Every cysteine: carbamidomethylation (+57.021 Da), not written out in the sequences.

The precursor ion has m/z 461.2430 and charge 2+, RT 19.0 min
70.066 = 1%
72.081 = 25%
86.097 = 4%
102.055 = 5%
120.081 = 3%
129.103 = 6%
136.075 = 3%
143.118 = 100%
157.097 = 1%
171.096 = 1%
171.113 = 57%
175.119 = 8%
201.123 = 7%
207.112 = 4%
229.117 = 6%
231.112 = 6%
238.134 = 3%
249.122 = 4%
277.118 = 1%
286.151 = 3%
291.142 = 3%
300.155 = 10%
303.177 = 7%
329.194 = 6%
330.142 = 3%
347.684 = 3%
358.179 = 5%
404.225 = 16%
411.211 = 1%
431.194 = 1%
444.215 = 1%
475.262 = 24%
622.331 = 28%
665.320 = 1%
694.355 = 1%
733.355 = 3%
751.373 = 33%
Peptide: AVEFATQR
Confidence in the match: 99%
Theoretical neutral mass: 920.4716 Da
Precursor error: -0.1 ppm
Backbone bonds with an ion: 6 of 7
Protein match: Very long-chain specific acyl-CoA dehydrogenase, mitochondrial (PSYICH_LOCUS4411, A0A9P0CMP5)
Organism: Psylliodes chrysocephalus
Order not fixed by the main ion series: A1-V2
Annotation:
72.081  V immonium
102.055  E immonium
120.081  F immonium
143.118  a2
171.113  b2
175.119  y1
201.123  VE-CO internal
229.117  VE internal
238.134  y4²⁺
249.122  EF-CO internal
277.118  EF internal
286.151  y2-NH3
300.155  b3
303.177  y2
404.225  y3
475.262  y4
622.331  y5
733.355  y6-H2O
751.373  y6

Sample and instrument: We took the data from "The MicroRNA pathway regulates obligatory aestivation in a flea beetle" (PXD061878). The specimen is from Psylliodes chrysocephalus. Sample details: material: whole body, adult females (pool of 4). Digest: trypsin. Run on Q Exactive, fragmented with HCD.